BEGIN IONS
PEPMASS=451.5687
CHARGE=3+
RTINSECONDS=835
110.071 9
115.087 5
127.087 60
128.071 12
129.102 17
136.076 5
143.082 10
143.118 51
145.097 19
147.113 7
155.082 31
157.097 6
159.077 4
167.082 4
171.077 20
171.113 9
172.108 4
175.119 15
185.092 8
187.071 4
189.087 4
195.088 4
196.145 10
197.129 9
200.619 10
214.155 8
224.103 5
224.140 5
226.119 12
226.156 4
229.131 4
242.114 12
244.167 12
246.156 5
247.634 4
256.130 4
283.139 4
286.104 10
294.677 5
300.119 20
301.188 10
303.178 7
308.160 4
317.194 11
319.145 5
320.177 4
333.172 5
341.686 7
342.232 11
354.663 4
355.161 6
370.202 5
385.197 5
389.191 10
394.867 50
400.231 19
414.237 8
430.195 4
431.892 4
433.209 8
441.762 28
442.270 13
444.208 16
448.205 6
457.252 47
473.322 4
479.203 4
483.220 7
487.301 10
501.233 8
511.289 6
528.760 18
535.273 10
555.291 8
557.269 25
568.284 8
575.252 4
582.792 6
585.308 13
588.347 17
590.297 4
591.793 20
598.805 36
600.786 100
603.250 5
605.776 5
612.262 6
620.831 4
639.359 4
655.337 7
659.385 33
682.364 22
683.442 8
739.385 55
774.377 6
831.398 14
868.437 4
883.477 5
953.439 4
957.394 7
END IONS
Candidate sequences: unidentified
Observed mass: 1351.684 Da

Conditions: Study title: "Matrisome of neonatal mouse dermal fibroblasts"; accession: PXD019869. The origin of the sample is Mus musculus. Sample conditions: material: extracellular matrix deposited by neonatal dermal fibroblasts; genotype: Spag17 heterozygous; extract: decellularized matrix, urea solubilized, deglycosylated, Lys-C/trypsin digest. Proteins were subjected to digestion with trypsin. Acquired on LTQ Orbitrap Velos.